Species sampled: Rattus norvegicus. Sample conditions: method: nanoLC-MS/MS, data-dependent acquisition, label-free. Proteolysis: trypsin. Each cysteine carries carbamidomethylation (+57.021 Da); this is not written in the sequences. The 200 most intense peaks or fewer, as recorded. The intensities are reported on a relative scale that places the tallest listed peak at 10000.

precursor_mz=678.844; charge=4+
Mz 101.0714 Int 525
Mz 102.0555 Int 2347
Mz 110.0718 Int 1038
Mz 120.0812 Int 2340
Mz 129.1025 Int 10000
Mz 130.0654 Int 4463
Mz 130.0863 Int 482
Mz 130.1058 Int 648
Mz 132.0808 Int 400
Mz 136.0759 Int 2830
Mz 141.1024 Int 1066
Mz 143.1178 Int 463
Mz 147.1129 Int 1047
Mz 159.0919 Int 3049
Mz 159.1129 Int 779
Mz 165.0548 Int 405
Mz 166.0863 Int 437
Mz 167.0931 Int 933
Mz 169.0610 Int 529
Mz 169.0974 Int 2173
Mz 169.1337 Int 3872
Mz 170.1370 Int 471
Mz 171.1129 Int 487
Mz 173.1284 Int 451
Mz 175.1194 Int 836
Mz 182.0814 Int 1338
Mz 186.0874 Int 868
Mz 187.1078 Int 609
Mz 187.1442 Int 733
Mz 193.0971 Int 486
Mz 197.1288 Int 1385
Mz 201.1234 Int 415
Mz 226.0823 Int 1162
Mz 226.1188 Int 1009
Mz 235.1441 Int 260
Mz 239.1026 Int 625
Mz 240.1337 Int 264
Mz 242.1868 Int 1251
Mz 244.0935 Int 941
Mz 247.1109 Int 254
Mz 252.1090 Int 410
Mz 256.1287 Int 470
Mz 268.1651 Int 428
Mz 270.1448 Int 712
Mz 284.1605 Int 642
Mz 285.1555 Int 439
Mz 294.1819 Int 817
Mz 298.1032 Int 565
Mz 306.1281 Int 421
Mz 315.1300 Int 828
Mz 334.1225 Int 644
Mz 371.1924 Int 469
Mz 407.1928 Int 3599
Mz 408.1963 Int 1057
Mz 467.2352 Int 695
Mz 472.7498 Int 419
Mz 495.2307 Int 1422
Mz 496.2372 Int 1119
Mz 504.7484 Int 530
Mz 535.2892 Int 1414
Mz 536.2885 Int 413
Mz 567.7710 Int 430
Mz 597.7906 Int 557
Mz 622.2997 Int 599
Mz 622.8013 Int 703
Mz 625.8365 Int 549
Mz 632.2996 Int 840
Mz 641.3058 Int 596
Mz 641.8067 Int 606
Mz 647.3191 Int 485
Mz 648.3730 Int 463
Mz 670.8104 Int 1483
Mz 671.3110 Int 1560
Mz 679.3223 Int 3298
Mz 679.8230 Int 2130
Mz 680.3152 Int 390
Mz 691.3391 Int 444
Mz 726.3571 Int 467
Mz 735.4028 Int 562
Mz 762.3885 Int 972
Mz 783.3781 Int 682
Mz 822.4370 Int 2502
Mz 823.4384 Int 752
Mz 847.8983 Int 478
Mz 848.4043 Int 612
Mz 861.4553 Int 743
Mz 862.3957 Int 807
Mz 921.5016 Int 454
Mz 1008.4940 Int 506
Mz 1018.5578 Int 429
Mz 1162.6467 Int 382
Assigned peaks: 182.08: y1 +Y, 239.10: y2 +G, 407.19: y4 +PA, 535.29: y5 +K, 648.37: y6 +L, 735.40: y7 +S, 822.44: y8 +S, 921.50: y9 +V, 1018.56: y10 +P, 495.23: b4, 762.39: b7 +PAV, 861.46: b8 +V, 1008.49: b9 +M[Oxidation], 504.75: b9 2+, 597.79: b10 2+ +W, 641.31: b11 2+ +S, 726.36: b13 2+ +VA, 783.38: b14 2+ +N, 847.90: b15 2+ +E, 226.12: b2-H2O, 632.30: b11-H2O 2+, 467.24: a4, 268.17: internal-PAV, 284.16: internal-PVS, 285.16: internal-VAN, 315.13: internal-ANE, 371.19: internal-PVSS, 102.06: imm(E), 110.07: imm(H), 136.08: imm(Y), 159.09: imm(W), 408.20: y4 M+1, 536.29: y5 M+1, 641.81: b11 2+ M+1, 823.44: y8 M+1, 848.40: b15 2+ M+1
First choice: DKNHPAVVM[Oxidation]WSVANEPVSSLKPAGY (98%)
Theoretical neutral mass: 2711.3377 Da
Share of listed intensity explained: 38%
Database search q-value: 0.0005
Source protein: Beta-glucuronidase (Gusb, P06760)
Residues: 433-457
Observed mass: 2711.347 Da
Termini: one end was not made by the enzyme
Stretches of unproven order: D1-H4, P5-V7, V12-A13, P22-A23